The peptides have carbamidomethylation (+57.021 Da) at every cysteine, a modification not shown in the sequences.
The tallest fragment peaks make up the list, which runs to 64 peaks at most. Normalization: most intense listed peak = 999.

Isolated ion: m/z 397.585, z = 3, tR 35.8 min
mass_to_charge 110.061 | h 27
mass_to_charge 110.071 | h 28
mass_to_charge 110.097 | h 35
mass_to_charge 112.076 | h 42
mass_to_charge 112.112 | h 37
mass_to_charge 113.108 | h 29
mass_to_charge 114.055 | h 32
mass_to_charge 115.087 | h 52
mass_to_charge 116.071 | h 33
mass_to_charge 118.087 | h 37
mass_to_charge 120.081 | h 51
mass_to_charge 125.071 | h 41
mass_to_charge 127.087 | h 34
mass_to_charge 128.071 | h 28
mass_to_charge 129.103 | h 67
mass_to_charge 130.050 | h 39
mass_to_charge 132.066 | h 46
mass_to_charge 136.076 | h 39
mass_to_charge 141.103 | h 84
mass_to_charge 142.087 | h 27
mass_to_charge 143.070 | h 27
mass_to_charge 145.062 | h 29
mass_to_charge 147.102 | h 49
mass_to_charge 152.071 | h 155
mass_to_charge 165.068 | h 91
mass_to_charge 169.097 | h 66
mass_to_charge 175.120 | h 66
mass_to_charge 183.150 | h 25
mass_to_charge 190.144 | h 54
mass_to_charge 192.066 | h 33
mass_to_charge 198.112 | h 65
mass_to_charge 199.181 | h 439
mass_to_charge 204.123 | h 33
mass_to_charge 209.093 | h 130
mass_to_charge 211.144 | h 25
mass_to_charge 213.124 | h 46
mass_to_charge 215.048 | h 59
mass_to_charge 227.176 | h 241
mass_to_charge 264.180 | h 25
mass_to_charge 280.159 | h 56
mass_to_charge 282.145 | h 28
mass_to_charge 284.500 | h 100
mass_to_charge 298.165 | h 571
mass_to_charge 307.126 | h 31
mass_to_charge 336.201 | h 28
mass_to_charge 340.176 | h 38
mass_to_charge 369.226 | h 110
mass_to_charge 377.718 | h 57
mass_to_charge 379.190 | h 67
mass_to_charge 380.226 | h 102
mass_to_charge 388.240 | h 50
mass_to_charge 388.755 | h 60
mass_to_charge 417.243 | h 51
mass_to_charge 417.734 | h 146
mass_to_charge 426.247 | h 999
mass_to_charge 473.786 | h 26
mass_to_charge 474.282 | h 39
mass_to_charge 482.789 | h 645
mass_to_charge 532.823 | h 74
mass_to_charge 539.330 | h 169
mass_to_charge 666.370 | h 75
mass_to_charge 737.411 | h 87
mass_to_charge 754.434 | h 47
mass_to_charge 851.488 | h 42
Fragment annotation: [(175.120, "y1 +R"), (369.226, "y3 +PP"), (754.434, "y7"), (377.718, "y7(2+)"), (851.488, "y8 +P"), (426.247, "y8(2+)"), (284.500, "y8(3+)"), (482.789, "y9(2+) +L"), (539.330, "y10(2+) +L"), (227.176, "b2 +LL"), (666.370, "y6-17"), (737.411, "y7-17"), (417.243, "y8-18(2+)"), (417.734, "y8-17(2+)"), (473.786, "y9-18(2+)"), (199.181, "a2"), (141.103, "int PA-28"), (169.097, "int PA"), (183.150, "int LP-28"), (211.144, "int LP")]
Match: LLLPAASRPPR
Confidence: 0.99
Modified residues: none | Share of listed intensity explained: 57% | Backbone bonds with an ion: 6 of 10 | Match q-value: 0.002 | Source protein: Splicing factor ESS-2 homolog (ESS2, Q96DF8) | Position in protein: 11-21 | Precursor neutral mass: 1189.733 Da | Residues the ladder does not order: A5-R8

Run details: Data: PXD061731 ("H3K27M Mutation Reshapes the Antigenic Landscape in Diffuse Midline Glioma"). Taxon: Homo sapiens. Recorded for this sample: strain: BT245; material: cells; genotype: H3K27M mutant (parental); health: diffuse midline glioma, H3K27-altered; treatment: untreated; medium: tumour stem medium; extract: HLA class I immunoprecipitation (W6/32). No protease was added before measurement. MS2 spectra: HCD, acquired on Orbitrap Exploris 480.